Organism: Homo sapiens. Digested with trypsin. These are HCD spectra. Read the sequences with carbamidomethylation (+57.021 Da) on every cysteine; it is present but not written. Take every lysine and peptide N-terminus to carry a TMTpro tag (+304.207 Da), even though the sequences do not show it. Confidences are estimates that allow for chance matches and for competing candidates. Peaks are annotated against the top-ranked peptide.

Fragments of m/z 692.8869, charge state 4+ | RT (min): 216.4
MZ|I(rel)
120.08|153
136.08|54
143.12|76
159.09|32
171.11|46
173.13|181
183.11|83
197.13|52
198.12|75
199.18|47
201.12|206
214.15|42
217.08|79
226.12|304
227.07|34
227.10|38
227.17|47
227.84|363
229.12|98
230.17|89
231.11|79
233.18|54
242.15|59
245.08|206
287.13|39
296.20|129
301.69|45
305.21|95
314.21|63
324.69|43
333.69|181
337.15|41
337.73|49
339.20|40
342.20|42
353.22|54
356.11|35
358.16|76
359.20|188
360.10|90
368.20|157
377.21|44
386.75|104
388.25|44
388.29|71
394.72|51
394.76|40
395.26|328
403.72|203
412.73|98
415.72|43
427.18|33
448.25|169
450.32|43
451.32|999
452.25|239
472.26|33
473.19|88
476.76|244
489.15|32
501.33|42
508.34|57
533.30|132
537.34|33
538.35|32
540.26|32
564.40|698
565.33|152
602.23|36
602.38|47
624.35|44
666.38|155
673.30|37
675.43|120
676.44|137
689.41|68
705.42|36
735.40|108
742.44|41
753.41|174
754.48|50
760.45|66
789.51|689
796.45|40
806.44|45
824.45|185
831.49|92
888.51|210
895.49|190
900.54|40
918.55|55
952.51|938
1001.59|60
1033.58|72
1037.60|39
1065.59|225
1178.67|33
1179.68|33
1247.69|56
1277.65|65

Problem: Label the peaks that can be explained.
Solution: y1 +K 451.32 | y2 +L 564.40 | y4 +PQ 789.51 | y4(2+) 395.26 | y5 +E 918.55 | y6 +D 1033.58 | y8 +DE 1277.65 | b1 +M(+15.99) 452.25 | b2 +I 565.33 | b3 +T 666.38 | b4 +S 753.41 | b5 +A 824.45 | b6 +A 895.49 | b7 +G 952.51 | b8 +I 1065.59 | b9 +I 1178.67 | y3-NH3 675.43 | y4-NH3(2+) 386.75 | y5-H2O 900.54 | b2-CH4SO 501.33 | b3-CH4SO 602.38 | b4-CH4SO 689.41 | b4-H2O 735.40 | b5-CH4SO 760.45 | b5-H2O 806.44 | b6-CH4SO 831.49 | b7-CH4SO 888.51 | b8-CH4SO 1001.59 | b10-H2O 1247.69 | a2 537.34 | a5 796.45 | a8 1037.60 | internal GI-CO 143.12 | internal GI 171.11 | internal IS-CO 173.13 | internal IS-H2O 183.11 | internal PQ-CO 198.12 | internal II-CO 199.18 | internal IS 201.12 | internal QL-CO 214.15 | internal DE-CO 217.08 | internal PQ 226.12 | internal DE-H2O 227.07 | internal EP 227.10 | internal II 227.17 | internal LD 229.12 | internal QL 242.15 | internal DE 245.08 | internal SAAG 287.13 | internal IIS-H2O 296.20 | internal IIS 314.21 | internal PQL 339.20 | internal LLD 342.20 | internal LDE 358.16 | internal DED 360.10 | internal LDED 473.19 | internal DEDE 489.15 | tag ion 305.21 | b9 isotope 1179.68

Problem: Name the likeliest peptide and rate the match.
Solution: M(+15.99)ITSAAGIISLLDEDEPQLK
ID confidence: confident